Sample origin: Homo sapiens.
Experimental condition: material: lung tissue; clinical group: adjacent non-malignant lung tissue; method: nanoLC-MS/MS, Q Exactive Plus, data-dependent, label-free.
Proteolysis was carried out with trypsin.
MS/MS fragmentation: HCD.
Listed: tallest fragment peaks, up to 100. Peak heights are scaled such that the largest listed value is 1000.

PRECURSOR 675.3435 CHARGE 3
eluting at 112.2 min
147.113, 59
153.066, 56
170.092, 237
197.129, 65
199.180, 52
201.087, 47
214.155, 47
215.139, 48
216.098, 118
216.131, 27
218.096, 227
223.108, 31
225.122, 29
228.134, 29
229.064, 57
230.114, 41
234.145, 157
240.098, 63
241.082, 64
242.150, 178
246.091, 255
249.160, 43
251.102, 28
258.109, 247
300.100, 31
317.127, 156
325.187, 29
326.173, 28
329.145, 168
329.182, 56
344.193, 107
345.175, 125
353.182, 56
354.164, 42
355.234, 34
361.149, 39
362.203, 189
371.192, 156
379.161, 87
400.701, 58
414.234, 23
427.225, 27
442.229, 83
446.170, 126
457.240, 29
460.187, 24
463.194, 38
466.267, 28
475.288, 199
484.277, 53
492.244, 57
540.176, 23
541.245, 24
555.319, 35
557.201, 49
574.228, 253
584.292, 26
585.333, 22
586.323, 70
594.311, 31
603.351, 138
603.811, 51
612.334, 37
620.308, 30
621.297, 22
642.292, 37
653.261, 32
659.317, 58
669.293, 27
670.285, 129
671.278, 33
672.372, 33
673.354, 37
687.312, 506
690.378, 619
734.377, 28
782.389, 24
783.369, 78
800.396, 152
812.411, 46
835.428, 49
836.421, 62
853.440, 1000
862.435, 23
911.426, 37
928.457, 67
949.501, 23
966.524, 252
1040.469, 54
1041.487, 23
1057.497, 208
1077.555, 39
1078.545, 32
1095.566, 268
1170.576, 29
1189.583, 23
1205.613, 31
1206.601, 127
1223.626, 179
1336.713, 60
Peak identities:
ion	m/z
y1 +K	147.113
y2 +S	234.145
y3 +Q	362.203
y4 +I	475.288
y5 +Q	603.351
y6 +S	690.378
y7 +Y	853.440
y7 2+	427.225
y8 +I	966.524
y9 +E	1095.566
y10 +Q	1223.626
y11 +I	1336.713
b2 +NM	246.091
b3 +A	317.127
b4 +E	446.170
b5 +Q	574.228
b6 +I	687.312
b7 +I	800.396
b8 +Q	928.457
b9 +E	1057.497
b10 +I	1170.576
y2-H2O	216.131
y3-H2O	344.193
y3-NH3	345.175
y5-H2O	585.333
y5-NH3	586.323
y6-H2O	672.372
y6-NH3	673.354
y7-H2O	835.428
y7-NH3	836.421
y8-NH3	949.501
y9-H2O	1077.555
y9-NH3	1078.545
y10-H2O	1205.613
y10-NH3	1206.601
b2-NH3	229.064
b3-NH3	300.100
b5-NH3	557.201
b6-NH3	670.285
b7-H2O	782.389
b7-NH3	783.369
b8-NH3	911.426
b9-NH3	1040.469
a2	218.096
a6	659.317
AE internal	201.087
QI-CO internal	214.155
SQ internal	216.098
YS-CO internal	223.108
EQ-CO internal	230.114
EQ-H2O internal	240.098
QI internal	242.150
YS internal	251.102
EQ internal	258.109
AEQ internal	329.145
SQI internal	329.182
EQI-H2O internal	353.182
QII internal	355.234
YSQ-H2O internal	361.149
EQI internal	371.192
YSQ internal	379.161
AEQI internal	442.229
SQIQ internal	457.240
MAEQ internal	460.187
EQII internal	484.277
IYSQ internal	492.244
Best candidate: NMAEQIIQEIYSQIQSK with an M+1 precursor, probability 0.90
Monoisotopic mass: 2022.0092 Da | Protein match: Transketolase (TKT, P29401) | Organism: Homo sapiens | Neutral mass: 2023.009 Da (M+1 peak) | Stretches of unproven order: N1-M2